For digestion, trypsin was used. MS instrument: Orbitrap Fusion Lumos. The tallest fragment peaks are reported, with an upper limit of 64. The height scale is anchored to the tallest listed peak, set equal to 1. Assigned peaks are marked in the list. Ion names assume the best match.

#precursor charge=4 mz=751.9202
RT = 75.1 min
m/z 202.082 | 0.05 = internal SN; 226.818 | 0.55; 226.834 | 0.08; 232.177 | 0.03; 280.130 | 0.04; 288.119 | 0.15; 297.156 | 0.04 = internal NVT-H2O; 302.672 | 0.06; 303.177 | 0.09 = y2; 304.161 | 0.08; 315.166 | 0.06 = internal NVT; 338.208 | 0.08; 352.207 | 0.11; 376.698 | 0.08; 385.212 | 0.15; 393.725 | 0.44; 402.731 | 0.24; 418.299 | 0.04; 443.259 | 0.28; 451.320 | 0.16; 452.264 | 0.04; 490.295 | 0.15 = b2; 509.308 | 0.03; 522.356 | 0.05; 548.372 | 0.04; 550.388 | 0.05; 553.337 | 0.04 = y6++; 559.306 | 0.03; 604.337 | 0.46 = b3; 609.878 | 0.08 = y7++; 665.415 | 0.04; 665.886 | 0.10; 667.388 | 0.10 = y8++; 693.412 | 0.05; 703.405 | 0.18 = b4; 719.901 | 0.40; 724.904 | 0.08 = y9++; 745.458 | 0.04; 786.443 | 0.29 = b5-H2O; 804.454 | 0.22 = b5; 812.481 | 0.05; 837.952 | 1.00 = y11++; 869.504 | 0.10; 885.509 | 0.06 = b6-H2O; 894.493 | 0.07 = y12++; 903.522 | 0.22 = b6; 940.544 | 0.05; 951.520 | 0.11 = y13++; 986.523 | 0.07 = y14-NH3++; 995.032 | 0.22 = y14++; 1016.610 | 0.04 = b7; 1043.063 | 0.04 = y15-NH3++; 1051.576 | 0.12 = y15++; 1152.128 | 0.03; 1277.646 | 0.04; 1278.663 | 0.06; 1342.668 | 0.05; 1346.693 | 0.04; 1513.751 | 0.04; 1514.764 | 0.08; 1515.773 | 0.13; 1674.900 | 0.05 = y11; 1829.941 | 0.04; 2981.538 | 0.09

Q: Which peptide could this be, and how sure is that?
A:
1) [+304.2071]-GQNVTVISNLPEDDIK[+304.2071]QLEQR (confidence 99%)

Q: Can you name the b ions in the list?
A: b2, b3, b4, b5, b6 and b7.

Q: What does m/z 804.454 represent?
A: m/z 804.454 represents b5, namely the first 5 residues (GQNVT), charge 1+.